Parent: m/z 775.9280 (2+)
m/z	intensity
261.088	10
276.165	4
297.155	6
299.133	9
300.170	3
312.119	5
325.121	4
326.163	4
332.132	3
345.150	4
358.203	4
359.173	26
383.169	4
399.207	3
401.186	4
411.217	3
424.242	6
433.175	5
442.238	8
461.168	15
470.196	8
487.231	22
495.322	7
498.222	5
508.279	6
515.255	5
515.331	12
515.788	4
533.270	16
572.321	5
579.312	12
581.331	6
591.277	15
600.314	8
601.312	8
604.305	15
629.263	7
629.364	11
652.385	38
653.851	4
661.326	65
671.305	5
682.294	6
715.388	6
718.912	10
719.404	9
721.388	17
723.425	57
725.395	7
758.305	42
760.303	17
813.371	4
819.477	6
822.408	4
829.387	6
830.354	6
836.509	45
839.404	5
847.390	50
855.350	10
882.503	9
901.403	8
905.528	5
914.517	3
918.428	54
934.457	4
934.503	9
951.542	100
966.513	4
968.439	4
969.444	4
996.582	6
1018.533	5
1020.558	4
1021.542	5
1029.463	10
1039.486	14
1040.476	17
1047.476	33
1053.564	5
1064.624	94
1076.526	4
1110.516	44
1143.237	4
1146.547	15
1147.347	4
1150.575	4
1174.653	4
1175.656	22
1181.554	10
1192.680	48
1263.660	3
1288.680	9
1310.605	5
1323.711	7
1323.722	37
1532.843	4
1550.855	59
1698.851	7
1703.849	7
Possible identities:
1. NLMQLN(deam)LAHNILR (almost certain, 99%)
Molecular formula: C67H115N21O19S | Bonds covered: 11 of 12 | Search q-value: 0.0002 | Taxon: Homo sapiens | Neutral mass: 1549.841 Da
Fragment matches: [(359.173, "b_3"), (487.231, "b_4"), (515.331, "y_4"), (572.321, "a_5"), (600.314, "b_5"), (652.385, "y_5"), (653.851, "y_11-NH3++"), (718.912, "y_12++"), (723.425, "y_6"), (819.477, "y_7-NH3"), (836.509, "y_7"), (934.503, "y_8-NH3"), (951.542, "y_8"), (1018.533, "b_9-H2O"), (1064.624, "y_9"), (1150.575, "b_10"), (1175.656, "y_10-NH3"), (1192.680, "y_10"), (1263.660, "b_11"), (1323.722, "y_11"), (1550.855, "precursor")]

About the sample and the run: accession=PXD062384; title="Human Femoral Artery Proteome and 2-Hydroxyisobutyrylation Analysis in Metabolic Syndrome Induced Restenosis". Sample source (organism): Homo sapiens. The sample was digested using trypsin. The instrument was timsTOF Pro. Charge deconvolution was applied to those fragments whose charge was readable.